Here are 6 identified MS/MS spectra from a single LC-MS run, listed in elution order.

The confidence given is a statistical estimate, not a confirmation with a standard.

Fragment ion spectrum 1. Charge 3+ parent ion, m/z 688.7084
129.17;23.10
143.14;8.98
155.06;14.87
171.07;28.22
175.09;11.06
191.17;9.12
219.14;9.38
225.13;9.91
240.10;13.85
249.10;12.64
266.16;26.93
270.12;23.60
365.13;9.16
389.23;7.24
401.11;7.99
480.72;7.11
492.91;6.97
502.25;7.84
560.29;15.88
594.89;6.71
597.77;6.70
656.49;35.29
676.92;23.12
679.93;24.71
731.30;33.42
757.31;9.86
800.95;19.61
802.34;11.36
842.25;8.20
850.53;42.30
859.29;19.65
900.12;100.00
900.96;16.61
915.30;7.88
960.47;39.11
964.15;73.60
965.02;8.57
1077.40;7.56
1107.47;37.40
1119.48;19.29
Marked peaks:
| m/z | ion |
|---|---|
| 175.09 | y1 |
| 656.49 | y5 |
| 757.31 | y6 |
| 800.95 | y13++ |
| 850.53 | y14++ |
| 900.12 | y15++ |
| 964.15 | y16++ |
| 266.16 | b2 |
| 365.13 | b3 |
| 597.77 | b10++ |
| 249.10 | b2-NH3 |
Best hit: HQVVFLRDQAITPQQQR
Assignment confidence: very strong

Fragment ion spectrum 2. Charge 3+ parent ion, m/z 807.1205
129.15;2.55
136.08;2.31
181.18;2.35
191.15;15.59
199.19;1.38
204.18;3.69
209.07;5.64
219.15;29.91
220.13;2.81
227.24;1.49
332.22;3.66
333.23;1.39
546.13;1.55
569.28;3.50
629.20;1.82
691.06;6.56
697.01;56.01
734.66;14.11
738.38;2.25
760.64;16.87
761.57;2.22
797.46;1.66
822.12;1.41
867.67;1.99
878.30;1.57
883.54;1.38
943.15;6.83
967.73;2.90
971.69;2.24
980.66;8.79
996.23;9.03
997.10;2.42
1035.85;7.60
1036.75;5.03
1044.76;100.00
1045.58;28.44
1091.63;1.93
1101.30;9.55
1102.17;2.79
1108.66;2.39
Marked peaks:
| m/z | ion |
|---|---|
| 204.18 | y2 |
| 797.46 | y7 |
| 760.64 | y13++ |
| 967.73 | y17++ |
| 996.23 | y18++ |
| 1044.76 | y19++ |
| 697.01 | y19+++ |
| 1101.30 | y20++ |
| 734.66 | y20+++ |
| 219.15 | b2 |
| 332.22 | b3 |
| 1108.66 | b20++ |
| 129.15 | y1-H2O |
| 191.15 | a2 |
Best hit: AFLPGSLVDVRPVRDTLHLEGK
Assignment confidence: strong

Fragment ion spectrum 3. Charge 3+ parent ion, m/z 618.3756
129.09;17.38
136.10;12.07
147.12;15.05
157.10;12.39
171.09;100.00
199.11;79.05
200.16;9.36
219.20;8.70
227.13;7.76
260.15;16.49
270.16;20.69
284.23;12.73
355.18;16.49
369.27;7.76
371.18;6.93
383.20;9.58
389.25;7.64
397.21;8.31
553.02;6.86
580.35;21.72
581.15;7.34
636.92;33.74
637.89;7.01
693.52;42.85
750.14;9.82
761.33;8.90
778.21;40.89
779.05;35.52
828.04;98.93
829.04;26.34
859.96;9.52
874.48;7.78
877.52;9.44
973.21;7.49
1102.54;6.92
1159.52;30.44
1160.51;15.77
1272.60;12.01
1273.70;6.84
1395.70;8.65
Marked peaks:
| m/z | ion |
|---|---|
| 147.12 | y1 |
| 270.16 | y5++ |
| 383.20 | y7++ |
| 693.52 | y14++ |
| 750.14 | y15++ |
| 171.09 | b2 |
| 284.23 | b3 |
| 355.18 | b4 |
| 129.09 | y1-H2O |
| 227.13 | y2-NH3 |
Best hit: GLLALGVPGGPRLLGTHPK
Assignment confidence: strong

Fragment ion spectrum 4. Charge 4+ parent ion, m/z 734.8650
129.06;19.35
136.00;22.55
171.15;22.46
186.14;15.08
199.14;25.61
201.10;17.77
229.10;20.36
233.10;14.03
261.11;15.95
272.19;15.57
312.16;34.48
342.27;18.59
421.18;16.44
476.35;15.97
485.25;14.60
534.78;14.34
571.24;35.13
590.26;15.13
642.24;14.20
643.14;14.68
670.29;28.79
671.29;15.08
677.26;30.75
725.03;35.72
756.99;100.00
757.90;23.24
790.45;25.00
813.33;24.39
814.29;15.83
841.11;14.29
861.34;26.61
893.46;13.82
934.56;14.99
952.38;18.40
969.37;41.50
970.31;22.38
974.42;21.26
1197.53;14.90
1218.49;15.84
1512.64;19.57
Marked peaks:
| m/z | ion |
|---|---|
| 312.16 | y2 |
| 590.26 | y4 |
| 677.26 | y5 |
| 790.45 | y6 |
| 861.34 | y7 |
| 974.42 | y8 |
| 1512.64 | y12 |
| 756.99 | y12++ |
| 934.56 | y15++ |
| 1218.49 | y21++ |
| 272.19 | b2 |
| 571.24 | b5 |
| 670.29 | b6 |
| 421.18 | b8++ |
| 969.37 | b9 |
| 485.25 | b9++ |
| 534.78 | b10++ |
| 1197.53 | b11 |
| 952.38 | b9-NH3 |
| 813.33 | y13++ or a8 |
| 136.00 | imm(Y) |
| 671.29 | b6 M+1 |
| 970.31 | b9 M+1 |
Best hit: DRPMAVNGQVEILPM(ox)MYLALSYDHR at M+1
Assignment confidence: strong

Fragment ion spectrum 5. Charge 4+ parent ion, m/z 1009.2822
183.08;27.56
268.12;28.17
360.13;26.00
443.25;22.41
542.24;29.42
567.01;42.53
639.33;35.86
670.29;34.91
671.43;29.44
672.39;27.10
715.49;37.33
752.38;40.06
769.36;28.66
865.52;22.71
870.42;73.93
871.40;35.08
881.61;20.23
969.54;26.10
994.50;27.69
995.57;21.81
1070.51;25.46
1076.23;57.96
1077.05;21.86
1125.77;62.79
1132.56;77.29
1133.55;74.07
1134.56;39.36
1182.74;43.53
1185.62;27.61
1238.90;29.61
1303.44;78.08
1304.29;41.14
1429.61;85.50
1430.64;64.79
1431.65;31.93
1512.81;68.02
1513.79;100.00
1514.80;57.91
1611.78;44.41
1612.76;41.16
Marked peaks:
| m/z | ion |
|---|---|
| 542.24 | y4 |
| 670.29 | y5 |
| 769.36 | y6 |
| 870.42 | y7 |
| 969.54 | y8 |
| 1070.51 | y9 |
| 1185.62 | y10 |
| 1429.61 | y12 |
| 715.49 | y12++ |
| 1611.78 | b15 |
| 1076.23 | b20++ |
| 1125.77 | b21++ |
| 1238.90 | b23++ |
| 1303.44 | b24++ |
| 183.08 | b2-H2O |
| 871.40 | y7 M+1 |
| 1430.64 | y12 M+1 |
| 1612.76 | b15 M+1 |
Best hit: AEETSNRVINGVVELPKDQAVLIEPFDTVTVQGFYR
Assignment confidence: strong

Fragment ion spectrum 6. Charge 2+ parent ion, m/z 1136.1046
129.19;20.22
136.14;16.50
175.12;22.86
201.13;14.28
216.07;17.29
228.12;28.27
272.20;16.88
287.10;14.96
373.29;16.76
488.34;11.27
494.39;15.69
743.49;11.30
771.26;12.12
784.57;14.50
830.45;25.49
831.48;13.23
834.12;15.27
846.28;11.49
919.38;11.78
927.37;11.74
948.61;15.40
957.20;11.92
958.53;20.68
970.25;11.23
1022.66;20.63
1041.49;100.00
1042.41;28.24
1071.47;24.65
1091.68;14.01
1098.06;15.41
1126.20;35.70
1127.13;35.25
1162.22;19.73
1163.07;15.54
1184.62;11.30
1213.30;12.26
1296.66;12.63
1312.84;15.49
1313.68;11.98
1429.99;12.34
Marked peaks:
| m/z | ion |
|---|---|
| 175.12 | y1 |
| 373.29 | y3 |
| 488.34 | y4 |
| 743.49 | y7 |
| 830.45 | y8 |
| 958.53 | y9 |
| 1184.62 | y11 |
| 1312.84 | y12 |
| 771.26 | y14++ |
| 957.20 | y17++ |
| 1022.66 | y18++ |
| 228.12 | b2 |
| 846.28 | b7 |
| 1296.66 | b11-NH3 |
| 831.48 | y8 M+1 |
Best hit: VQMQEDDIQLLKSALADVVR
Assignment confidence: very strong

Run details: Proteolysis: trypsin. How were the spectra acquired? On Orbitrap Fusion, using HCD. Expect fragment mass errors of up to 0.5 m/z.